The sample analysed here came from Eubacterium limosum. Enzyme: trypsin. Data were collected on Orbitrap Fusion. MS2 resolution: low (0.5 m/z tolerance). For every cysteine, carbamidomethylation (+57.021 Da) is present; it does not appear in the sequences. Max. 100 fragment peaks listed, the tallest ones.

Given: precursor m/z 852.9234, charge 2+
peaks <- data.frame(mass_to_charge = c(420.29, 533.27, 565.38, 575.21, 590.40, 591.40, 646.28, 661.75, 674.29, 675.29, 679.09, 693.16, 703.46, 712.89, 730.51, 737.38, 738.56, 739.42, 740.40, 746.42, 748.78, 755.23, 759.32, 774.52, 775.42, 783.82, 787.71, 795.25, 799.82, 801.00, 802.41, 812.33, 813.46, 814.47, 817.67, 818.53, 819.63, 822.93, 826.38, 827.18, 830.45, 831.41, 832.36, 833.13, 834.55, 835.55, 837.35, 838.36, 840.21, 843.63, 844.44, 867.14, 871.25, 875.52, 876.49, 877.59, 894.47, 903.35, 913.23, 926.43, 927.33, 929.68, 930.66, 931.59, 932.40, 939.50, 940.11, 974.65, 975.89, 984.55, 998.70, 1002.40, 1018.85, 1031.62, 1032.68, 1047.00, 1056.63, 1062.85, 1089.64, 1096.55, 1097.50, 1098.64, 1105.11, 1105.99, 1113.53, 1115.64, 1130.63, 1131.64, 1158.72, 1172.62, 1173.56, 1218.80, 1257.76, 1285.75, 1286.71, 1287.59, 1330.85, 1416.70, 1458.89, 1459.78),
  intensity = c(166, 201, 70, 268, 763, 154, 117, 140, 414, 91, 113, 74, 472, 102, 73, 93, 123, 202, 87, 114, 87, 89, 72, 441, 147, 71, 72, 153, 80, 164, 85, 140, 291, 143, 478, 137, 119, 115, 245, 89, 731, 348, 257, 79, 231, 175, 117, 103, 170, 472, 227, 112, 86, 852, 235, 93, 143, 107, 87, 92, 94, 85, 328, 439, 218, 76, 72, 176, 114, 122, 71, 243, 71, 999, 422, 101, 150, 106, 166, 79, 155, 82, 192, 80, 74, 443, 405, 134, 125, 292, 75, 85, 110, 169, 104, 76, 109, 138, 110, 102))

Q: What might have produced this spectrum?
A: ACDEVVGVTALGLMNR (high, 99%)

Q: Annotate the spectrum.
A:
ion	m/z
y3	420.29
y4	533.27
b5	575.21
y5	590.40
y5 13C	591.40
a6	646.28
b6	674.29
b6 13C	675.29
y6	703.46
y7	774.52
y7 13C	775.42
b8-H2O	812.33
y15++	817.67
b8	830.45
b8 13C	831.41
precursor-H2O++	843.63
y8	875.52
y8 13C	876.49
b9	931.59
b9 13C	932.40
y9	974.65
b10-H2O	984.55
y10	1031.62
y10 13C	1032.68
b11-H2O	1097.50
b11-H2O 13C	1098.64
y11-NH3	1113.53
b11	1115.64
y11	1130.63
y11 13C	1131.64
b12	1172.62
b12 13C	1173.56
b13	1285.75
b13 13C	1286.71
b14	1416.70

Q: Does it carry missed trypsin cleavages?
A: None were missed.

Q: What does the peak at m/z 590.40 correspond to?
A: m/z 590.40 is due to y5, that is, the last 5 residues (GLMNR), charge 1+.

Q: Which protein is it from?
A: NAD(P)-binding protein (PTZ04_05920, A0ABT5UP82), residues 624 to 639; the same sequence is also encoded elsewhere (other genes: 2).

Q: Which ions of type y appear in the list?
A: y3, y4, y5, y6, y7, y8, y9, y10, y11 and y15.